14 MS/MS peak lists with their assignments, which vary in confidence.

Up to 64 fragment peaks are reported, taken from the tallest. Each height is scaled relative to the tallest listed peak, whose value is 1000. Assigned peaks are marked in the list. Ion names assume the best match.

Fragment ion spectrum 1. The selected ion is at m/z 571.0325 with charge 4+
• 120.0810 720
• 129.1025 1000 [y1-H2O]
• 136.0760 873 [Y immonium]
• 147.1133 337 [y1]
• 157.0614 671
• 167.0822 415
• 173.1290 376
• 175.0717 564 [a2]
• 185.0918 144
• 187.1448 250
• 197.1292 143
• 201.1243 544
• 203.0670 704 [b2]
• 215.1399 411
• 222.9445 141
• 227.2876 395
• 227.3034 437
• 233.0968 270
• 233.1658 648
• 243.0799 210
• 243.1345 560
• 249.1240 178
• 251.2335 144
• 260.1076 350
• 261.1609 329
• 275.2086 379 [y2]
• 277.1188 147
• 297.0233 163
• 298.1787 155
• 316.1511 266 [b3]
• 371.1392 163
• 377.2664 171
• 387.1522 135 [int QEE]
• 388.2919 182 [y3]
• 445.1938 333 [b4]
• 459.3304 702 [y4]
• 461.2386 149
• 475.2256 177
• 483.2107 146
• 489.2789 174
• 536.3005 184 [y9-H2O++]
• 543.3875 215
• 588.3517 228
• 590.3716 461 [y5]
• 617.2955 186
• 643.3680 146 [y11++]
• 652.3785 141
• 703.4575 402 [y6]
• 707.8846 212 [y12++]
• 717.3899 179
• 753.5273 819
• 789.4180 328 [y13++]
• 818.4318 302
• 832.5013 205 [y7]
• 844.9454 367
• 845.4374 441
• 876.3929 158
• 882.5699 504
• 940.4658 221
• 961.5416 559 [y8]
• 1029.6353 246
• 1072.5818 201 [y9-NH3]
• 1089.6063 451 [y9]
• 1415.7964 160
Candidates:
  SDLEMQYET(-h2o)LQEELMALKK (confidence 70%)
  SDLEMQYE(-h2o)TLQEELMALKK (confidence 15%)
  none of these (confidence 15%)
Taxon: Homo sapiens

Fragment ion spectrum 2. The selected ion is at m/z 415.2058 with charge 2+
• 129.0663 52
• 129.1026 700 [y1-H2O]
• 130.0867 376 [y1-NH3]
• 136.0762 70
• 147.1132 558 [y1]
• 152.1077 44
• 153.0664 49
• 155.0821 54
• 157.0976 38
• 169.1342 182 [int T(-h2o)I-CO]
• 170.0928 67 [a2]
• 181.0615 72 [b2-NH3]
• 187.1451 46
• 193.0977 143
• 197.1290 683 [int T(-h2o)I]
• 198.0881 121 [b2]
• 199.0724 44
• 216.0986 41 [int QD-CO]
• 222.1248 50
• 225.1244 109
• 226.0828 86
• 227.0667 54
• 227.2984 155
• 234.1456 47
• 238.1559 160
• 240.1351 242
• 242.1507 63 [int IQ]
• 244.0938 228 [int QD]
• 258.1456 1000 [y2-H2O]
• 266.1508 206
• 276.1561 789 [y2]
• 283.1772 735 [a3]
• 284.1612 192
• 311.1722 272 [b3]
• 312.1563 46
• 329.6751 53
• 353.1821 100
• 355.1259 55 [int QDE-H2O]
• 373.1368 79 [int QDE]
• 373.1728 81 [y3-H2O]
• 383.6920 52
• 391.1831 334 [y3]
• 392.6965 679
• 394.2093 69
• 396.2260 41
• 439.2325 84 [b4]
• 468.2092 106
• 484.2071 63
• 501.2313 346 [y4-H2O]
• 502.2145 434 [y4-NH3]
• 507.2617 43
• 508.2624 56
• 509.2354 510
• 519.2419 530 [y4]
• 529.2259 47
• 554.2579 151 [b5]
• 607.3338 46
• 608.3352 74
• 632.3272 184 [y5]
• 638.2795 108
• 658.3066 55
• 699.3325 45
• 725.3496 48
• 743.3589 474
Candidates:
  NT(-h2o)IQDEK (confidence 85%)
  none of these (confidence 15%)
Elemental formula: C34H56N10O14 | Share of listed intensity explained: 64%

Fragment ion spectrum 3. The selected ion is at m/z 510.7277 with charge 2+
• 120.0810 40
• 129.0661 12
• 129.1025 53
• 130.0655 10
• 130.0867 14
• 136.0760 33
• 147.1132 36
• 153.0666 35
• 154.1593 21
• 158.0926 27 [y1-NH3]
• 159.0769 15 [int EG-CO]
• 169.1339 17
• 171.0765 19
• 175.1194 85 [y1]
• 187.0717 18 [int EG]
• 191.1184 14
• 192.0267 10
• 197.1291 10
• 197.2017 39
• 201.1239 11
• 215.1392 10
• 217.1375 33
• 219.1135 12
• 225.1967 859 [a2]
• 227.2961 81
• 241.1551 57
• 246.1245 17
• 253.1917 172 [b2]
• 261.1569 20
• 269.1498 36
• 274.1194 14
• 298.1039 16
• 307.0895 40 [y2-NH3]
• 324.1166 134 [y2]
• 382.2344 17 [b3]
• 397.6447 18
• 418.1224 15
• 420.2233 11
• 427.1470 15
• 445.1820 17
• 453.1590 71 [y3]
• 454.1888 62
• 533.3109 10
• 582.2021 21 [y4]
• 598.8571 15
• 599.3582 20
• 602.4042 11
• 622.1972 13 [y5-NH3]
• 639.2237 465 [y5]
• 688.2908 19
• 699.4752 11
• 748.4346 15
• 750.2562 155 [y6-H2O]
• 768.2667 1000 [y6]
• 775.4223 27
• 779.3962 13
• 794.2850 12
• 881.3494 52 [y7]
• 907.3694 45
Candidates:
  (+26)-LLEGEEC(mmts)R (confidence 75%)
  none of these (confidence 25%)

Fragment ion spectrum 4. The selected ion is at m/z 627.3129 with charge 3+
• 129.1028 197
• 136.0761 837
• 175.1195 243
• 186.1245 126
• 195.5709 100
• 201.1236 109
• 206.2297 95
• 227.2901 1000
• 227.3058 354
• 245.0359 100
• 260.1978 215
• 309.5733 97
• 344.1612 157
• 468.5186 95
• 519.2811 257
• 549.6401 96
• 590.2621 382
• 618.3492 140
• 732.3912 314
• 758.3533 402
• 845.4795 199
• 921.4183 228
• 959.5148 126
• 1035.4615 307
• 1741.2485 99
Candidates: unknown

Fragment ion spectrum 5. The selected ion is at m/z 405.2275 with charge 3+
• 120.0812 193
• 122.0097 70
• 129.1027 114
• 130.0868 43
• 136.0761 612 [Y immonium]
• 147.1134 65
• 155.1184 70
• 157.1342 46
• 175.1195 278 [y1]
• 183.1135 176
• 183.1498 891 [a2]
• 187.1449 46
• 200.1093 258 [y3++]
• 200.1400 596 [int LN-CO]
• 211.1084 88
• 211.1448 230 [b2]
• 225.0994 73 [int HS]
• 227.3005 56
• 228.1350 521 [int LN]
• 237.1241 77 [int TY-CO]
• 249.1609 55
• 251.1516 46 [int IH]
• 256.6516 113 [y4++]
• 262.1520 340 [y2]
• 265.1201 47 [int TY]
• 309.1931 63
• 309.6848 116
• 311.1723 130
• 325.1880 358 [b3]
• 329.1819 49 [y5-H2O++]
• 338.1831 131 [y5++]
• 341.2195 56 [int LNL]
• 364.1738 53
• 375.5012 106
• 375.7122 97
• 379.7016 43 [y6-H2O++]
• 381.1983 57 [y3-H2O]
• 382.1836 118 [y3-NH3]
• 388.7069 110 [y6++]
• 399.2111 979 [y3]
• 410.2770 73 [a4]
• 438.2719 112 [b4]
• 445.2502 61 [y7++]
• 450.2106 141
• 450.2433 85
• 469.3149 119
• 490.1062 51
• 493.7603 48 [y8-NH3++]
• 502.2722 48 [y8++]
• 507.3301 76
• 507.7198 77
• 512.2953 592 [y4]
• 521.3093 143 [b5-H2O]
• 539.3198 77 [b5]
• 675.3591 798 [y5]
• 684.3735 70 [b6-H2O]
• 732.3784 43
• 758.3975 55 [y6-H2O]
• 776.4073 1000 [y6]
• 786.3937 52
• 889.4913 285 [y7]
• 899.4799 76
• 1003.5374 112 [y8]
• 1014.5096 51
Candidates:
  PLNLTYIHSR (confidence 99%)
Elemental formula: C55H88N16O15 | Share of listed intensity explained: 80%

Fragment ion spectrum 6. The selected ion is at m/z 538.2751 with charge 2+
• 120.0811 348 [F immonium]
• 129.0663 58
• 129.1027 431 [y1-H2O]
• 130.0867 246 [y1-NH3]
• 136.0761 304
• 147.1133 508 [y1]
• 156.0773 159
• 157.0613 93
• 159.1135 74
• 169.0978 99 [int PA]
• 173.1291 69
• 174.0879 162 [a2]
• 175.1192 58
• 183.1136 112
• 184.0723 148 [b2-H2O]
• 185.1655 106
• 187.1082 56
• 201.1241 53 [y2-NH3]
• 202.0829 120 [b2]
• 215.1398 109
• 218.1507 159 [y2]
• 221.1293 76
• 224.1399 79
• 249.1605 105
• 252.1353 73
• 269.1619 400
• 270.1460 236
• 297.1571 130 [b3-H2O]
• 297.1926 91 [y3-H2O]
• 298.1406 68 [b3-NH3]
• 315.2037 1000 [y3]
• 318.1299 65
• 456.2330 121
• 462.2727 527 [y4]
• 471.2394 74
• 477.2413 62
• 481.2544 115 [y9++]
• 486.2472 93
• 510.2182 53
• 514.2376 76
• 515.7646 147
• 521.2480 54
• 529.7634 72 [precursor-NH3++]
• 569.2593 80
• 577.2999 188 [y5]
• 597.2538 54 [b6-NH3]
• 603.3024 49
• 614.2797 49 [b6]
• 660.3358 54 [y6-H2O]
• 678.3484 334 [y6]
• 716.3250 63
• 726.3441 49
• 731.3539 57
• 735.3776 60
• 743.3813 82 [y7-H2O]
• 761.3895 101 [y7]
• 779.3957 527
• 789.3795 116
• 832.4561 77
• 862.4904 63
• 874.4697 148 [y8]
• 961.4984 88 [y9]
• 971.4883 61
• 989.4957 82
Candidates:
  NSLT(-h2o)TDFPAK (confidence 75%)
  NSLTT(-h2o)DFPAK (confidence 5%)
  none of these (confidence 20%)

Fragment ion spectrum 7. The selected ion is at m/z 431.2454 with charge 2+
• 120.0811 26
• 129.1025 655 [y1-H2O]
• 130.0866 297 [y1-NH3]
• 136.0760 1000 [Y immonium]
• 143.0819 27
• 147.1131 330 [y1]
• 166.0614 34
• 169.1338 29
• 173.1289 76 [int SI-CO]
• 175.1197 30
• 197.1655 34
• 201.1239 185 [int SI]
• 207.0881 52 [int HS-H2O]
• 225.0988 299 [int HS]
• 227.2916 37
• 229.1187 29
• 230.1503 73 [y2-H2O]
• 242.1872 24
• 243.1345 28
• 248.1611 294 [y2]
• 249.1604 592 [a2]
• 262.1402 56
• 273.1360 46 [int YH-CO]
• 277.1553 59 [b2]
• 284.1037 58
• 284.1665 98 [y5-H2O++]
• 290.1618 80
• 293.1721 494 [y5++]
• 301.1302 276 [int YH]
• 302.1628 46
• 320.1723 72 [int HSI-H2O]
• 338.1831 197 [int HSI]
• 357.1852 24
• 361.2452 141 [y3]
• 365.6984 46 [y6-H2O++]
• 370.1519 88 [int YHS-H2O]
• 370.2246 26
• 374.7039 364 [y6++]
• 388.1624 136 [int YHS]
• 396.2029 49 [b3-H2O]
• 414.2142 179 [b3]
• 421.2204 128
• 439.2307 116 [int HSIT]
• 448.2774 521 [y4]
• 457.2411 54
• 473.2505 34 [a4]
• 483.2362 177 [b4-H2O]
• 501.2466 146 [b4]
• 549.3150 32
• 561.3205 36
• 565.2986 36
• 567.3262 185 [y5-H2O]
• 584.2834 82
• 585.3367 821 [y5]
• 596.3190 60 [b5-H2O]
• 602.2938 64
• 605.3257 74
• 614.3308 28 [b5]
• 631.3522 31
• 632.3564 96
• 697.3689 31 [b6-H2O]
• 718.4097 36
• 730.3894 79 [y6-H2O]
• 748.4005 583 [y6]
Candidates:
  IYHSITK (confidence 99%)
Elemental formula: C40H64N10O11 | Share of listed intensity explained: 88%

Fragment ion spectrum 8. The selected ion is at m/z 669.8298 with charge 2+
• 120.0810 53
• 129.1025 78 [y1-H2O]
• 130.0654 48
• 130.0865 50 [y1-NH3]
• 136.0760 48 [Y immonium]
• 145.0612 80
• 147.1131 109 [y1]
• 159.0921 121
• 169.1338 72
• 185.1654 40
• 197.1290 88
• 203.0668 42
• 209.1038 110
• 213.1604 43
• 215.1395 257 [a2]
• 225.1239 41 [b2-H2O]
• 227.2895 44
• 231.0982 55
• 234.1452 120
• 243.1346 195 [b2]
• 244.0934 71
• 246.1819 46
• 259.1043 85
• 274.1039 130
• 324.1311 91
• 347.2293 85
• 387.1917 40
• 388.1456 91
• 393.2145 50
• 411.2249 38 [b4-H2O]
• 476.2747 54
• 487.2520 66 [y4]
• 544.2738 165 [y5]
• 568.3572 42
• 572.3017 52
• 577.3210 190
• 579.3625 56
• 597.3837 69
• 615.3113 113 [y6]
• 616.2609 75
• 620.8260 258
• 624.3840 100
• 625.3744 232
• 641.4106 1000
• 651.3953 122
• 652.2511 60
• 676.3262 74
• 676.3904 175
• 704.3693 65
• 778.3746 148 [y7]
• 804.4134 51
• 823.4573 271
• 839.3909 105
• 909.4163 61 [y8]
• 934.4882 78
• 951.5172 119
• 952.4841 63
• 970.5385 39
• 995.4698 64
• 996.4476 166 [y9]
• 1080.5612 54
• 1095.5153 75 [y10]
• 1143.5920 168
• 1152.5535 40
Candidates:
  ELVSMYAGPNEK via the M+1 peak (confidence 90%)
Elemental formula: C58H92N14O20S | Share of listed intensity explained: 23%
Likely interfering peptide: SGNEQFVTELSK (2+, m/z 669.83): 145.0612 = b2, 234.1452 = y2, 259.1043 = b3, 347.2293 = y3, 388.1456 = b4, 476.2747 = y4, 577.3210 = y5, 676.3904 = y6, 823.4573 = y7, 951.5172 = y8, 1080.5612 = y9

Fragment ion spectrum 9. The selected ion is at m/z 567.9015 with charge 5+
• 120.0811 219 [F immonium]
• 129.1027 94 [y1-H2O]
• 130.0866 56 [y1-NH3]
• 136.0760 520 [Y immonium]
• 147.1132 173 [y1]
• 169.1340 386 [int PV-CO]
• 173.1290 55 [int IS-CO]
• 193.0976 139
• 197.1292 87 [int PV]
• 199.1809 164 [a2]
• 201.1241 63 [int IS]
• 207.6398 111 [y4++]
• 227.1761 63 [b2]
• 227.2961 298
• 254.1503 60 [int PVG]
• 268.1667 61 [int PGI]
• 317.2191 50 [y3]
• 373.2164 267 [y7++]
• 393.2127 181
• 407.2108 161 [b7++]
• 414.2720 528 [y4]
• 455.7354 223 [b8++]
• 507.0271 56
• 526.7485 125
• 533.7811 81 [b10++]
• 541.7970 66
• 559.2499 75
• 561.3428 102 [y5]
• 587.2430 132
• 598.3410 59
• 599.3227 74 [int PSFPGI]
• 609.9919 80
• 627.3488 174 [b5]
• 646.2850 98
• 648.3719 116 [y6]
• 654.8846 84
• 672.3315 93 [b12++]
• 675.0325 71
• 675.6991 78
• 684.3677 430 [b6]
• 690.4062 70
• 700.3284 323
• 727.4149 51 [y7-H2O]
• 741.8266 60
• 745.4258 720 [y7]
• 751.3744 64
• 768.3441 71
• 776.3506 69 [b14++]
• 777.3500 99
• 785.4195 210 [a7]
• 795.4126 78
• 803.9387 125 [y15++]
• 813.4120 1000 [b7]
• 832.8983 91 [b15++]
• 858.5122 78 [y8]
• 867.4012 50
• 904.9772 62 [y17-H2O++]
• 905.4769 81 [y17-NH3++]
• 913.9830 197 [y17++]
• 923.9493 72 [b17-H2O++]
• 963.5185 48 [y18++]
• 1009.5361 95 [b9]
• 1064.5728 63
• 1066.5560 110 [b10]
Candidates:
  ILREDGEPVGYNDALISILPSFPGIK with a sodium ion in place of a proton (+21.982 Da) (unlocalised) (confidence 90%)

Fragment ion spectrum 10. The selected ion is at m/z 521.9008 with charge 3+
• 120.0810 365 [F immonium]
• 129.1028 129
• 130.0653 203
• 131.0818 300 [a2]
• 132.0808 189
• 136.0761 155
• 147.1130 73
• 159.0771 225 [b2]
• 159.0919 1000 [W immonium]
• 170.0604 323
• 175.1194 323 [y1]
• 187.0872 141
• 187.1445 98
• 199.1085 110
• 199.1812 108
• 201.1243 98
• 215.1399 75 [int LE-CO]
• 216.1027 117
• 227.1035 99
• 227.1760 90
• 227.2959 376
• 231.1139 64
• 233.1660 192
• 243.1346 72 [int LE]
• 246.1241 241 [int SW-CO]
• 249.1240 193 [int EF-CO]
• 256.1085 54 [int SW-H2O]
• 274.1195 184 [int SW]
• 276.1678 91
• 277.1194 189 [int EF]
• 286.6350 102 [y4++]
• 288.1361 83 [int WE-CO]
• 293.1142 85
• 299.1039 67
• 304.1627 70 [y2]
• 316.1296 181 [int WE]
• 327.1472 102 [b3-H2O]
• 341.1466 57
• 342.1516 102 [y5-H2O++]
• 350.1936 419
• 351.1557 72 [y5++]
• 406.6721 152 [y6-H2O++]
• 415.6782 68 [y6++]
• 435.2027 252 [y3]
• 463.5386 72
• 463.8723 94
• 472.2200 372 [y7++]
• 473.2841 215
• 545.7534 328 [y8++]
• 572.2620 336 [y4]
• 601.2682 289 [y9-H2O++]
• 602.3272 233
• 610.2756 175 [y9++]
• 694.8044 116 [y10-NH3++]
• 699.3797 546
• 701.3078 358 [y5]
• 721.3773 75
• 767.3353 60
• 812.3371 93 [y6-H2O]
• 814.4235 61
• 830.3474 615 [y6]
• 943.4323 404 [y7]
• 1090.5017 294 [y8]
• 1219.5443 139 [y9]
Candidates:
  ASWEFLEEHMER (confidence 99%)
Elemental formula: C69H98N18O22S | Share of listed intensity explained: 63% | Taxon: Arabidopsis thaliana

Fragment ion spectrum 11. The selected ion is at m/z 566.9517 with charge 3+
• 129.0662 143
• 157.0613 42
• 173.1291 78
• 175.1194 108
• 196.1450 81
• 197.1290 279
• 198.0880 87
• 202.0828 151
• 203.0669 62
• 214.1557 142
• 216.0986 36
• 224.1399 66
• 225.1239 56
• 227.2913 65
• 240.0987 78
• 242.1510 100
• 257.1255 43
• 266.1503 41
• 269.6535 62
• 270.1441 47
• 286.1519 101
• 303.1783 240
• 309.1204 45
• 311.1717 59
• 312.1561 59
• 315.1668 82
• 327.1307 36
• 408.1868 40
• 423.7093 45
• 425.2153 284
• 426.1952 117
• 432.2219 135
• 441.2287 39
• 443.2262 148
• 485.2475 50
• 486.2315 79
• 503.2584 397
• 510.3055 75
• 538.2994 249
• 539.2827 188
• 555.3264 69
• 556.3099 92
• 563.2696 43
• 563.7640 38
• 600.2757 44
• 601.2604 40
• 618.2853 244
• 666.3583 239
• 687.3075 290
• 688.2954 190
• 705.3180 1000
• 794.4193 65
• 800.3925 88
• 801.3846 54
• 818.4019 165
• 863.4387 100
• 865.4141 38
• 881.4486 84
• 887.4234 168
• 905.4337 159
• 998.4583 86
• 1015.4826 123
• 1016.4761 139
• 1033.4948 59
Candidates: not identified

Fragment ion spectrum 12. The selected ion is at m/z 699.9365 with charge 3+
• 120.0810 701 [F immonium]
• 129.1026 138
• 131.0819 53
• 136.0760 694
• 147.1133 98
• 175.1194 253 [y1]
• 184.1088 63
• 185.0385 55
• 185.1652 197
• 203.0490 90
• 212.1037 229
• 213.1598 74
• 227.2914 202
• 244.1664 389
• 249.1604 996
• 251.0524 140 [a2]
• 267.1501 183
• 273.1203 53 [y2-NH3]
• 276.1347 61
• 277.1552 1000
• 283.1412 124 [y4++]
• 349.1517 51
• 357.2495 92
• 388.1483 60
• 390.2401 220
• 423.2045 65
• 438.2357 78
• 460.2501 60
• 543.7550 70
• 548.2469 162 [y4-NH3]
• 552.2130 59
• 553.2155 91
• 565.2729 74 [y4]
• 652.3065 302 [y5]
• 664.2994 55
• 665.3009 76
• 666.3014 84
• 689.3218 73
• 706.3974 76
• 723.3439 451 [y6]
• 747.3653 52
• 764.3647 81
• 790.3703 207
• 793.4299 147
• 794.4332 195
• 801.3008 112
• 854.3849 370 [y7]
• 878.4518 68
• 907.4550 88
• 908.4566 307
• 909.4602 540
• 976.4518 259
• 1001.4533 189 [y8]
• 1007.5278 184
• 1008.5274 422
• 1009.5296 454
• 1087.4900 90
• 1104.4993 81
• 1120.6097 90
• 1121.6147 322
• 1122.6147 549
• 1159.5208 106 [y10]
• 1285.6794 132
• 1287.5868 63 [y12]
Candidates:
  EC(mmts)PNATC(mmts)GAGTFMASQFDR (confidence 40%)
  none of these (confidence 60%)

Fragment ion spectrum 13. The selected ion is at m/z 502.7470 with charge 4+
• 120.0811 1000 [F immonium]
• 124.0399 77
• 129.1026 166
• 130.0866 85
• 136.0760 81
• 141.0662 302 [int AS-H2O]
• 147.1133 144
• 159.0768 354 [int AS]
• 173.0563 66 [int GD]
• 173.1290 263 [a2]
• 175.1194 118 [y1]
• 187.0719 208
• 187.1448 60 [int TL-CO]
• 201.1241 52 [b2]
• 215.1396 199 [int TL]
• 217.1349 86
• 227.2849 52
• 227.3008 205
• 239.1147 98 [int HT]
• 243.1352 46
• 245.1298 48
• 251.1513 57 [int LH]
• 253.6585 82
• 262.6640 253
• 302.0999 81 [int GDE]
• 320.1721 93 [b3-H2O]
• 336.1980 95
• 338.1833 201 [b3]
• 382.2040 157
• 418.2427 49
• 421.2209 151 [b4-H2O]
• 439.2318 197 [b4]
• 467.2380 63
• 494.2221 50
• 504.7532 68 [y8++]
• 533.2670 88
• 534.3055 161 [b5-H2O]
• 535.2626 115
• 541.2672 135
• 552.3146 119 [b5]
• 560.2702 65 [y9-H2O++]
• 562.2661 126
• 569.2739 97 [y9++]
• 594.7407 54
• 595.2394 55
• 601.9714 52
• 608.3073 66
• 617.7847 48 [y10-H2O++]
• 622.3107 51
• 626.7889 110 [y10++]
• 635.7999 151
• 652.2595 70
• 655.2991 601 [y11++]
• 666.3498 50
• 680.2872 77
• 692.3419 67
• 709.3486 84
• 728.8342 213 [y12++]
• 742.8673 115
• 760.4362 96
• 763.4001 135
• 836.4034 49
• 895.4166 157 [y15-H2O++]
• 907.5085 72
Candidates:
  SLHTLFGDEWC(mmts)KVASLR (confidence 75%)
  none of these (confidence 25%)

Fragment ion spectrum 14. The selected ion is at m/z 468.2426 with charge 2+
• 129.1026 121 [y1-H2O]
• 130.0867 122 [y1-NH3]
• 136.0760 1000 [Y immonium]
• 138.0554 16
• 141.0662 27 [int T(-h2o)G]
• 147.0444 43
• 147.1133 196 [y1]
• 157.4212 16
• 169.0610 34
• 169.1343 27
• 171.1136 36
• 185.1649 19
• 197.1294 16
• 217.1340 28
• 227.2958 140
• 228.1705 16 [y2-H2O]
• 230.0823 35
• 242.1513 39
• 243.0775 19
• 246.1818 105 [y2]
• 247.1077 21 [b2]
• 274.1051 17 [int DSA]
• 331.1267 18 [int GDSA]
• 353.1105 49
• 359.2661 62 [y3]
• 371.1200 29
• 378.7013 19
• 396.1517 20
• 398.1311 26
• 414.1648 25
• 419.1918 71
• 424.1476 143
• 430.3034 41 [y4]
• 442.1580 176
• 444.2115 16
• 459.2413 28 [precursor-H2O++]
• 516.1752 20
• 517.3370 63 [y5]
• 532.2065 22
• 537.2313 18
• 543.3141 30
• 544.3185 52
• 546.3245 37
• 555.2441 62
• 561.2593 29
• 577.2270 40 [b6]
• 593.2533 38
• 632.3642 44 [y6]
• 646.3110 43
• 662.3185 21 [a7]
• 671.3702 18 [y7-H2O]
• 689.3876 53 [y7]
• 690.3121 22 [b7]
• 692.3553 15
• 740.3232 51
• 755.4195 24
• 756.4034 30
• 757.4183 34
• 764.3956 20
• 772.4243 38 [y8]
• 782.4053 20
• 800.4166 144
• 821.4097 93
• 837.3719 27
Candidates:
  YT(-h2o)GDSALVK (confidence 90%)
Elemental formula: C42H66N10O14 | Share of listed intensity explained: 53%

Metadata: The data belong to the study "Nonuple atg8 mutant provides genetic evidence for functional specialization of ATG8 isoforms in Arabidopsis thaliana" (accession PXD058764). Sample origin: Arabidopsis thaliana. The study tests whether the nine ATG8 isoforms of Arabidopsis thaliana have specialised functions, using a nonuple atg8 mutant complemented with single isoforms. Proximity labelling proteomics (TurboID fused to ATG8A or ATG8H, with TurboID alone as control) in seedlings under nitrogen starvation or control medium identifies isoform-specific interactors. Sample details: strain: Col-0; material: seedlings, 7-day-old; extract: streptavidin pull-down of biotinylated proteins, on-bead trypsin digest. The proteins underwent trypsin digestion. How were the spectra acquired? On Orbitrap Exploris 480, using HCD.